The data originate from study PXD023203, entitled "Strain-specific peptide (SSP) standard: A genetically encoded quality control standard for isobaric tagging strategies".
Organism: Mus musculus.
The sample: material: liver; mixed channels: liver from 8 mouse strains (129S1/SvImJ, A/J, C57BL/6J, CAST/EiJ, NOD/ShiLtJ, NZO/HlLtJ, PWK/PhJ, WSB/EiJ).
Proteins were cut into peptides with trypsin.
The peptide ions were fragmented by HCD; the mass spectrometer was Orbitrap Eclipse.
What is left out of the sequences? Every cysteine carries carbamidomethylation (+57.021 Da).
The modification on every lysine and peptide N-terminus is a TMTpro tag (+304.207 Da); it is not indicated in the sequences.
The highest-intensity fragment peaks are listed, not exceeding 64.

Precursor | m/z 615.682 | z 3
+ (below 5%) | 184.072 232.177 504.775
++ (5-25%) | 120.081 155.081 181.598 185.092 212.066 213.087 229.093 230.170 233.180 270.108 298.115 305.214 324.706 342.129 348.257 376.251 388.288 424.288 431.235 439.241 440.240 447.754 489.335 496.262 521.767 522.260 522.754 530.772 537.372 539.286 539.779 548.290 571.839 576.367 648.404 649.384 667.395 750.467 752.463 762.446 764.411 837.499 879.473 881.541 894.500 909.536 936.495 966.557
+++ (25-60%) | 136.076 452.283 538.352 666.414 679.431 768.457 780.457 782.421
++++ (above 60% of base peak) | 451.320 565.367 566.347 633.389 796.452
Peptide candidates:
1. FLTNNNSAIDK, secure
Modified residues: only the fixed ones; Formula: C69[13C]14H135N17[15N]4O25; Calculated monoisotopic mass: 1844.0289 Da; Share of listed intensity explained: 44%; Bond coverage: 10 of 10; Protein: Cytochrome P450 1A2 (Cyp1a2, P00186); Position in protein: 430-440; Precursor neutral mass: 1844.024 Da; Stretches of unproven order: none
Peak assignments:
imm. F	120.08
int(NN)	229.09
intact tag	305.21
a1+	424.29
y1+	451.32
b1+	452.28
a2+	537.37
b2+	565.37
y2+	566.35
b3-H2O+	648.40
b3+	666.41
y3+	679.43
y4+	750.47
a4+	752.46
b4-H2O+	762.45
b4+	780.46
y5+	837.50
b5+	894.50